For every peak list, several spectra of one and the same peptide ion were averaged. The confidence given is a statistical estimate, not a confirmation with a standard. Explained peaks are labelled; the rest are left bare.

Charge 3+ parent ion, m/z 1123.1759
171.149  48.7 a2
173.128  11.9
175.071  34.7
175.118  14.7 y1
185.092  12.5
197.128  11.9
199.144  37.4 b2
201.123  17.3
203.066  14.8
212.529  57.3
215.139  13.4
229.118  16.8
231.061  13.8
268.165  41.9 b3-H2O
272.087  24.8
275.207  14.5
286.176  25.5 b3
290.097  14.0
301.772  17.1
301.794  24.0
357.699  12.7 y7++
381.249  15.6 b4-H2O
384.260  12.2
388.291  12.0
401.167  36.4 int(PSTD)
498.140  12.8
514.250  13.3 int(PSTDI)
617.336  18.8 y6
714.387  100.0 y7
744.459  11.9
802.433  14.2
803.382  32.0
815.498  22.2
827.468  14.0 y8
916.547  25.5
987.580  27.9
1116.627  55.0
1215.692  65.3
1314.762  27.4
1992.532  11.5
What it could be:
1. VVSLPSTDIFDAQDEEY[Phospho]RES[Phospho]VLPSNVAAR 15%
2. VVSLPS[Phospho]TDIFDAQDEEYRES[Phospho]VLPSNVAAR 10%
3. VVSLPST[Phospho]DIFDAQDEEYRES[Phospho]VLPSNVAAR 10%
4. VVSLPST[Phospho]DIFDAQDEEY[Phospho]RESVLPSNVAAR 5%
5. something else 60%
The doubt is over which residue is modified.

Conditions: Species of origin: Escherichia coli. Tandem mass spectra were obtained by HCD.